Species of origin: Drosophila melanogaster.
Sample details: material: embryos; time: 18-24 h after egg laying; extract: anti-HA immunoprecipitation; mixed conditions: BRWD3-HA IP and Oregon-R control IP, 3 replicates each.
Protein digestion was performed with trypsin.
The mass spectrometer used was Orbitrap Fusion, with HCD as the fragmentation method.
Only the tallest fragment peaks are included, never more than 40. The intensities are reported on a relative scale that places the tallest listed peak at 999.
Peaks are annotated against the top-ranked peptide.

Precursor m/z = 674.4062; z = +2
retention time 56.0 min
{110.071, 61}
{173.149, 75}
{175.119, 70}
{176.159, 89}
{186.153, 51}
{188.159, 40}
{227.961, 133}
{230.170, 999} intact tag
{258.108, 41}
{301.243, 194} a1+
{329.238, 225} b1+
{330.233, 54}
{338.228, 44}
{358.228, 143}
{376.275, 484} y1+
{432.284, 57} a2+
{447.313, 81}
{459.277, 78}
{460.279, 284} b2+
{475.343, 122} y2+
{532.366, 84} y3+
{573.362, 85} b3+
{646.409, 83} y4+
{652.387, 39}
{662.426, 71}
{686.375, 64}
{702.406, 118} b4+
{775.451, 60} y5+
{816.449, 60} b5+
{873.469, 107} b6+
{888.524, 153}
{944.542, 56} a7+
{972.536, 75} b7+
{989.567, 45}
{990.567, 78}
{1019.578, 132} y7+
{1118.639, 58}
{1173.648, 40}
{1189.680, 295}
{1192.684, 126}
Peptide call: [TMT6plex]-VMIENGVK[TMT6plex], very high, 99%
Modified residues: a TMT 6/10/11-plex tag on the N-terminus and a TMT 6/10/11-plex tag on K8 | Formula: C54[13C]8H108N12[15N]2O16S | Precursor error: -1.4 ppm | Bond coverage: 7 of 7 | Protein match: RNA cytidine acetyltransferase (l(1)G0020, Q9W3C1) | Species: Drosophila melanogaster